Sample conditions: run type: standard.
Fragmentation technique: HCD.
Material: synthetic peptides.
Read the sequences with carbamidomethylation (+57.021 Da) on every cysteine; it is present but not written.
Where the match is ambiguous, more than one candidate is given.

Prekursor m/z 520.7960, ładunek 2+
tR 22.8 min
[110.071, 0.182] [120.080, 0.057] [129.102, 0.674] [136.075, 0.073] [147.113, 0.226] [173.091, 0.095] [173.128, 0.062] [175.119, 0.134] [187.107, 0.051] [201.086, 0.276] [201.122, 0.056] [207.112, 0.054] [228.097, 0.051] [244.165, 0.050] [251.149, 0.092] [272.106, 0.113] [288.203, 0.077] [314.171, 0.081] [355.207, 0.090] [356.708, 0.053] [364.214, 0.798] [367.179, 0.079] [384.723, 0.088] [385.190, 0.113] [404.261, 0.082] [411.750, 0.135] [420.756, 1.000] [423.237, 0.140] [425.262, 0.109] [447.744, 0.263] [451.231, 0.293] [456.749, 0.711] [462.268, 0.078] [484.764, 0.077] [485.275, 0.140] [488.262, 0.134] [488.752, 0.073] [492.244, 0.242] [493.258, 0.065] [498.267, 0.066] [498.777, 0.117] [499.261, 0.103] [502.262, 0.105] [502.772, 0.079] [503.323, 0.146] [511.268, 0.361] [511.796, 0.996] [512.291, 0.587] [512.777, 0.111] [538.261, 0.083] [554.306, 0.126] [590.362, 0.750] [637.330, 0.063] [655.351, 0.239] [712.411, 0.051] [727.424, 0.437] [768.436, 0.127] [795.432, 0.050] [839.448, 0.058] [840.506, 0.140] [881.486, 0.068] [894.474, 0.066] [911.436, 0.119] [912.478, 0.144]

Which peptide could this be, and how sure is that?
AELHSVTRK (confidence 0.99)

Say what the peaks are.
ion	m/z
imm(H)	110.071
y1-H2O	129.102
y1	147.113
a2	173.091
internal VT-CO	173.128
internal SV	187.107
b2	201.086
internal VT	201.122
internal LH	251.149
b3	314.171
y6-H2O++	355.207
y6++	364.214
y3	404.261
y7-H2O++	411.750
y7++	420.756
a4	423.237
b8++	447.744
b4	451.231
y8++	485.275
precursor-H2O++	511.796
b5	538.261
y5	590.362
b6	637.330
y6	727.424
y7	840.506
b8	894.474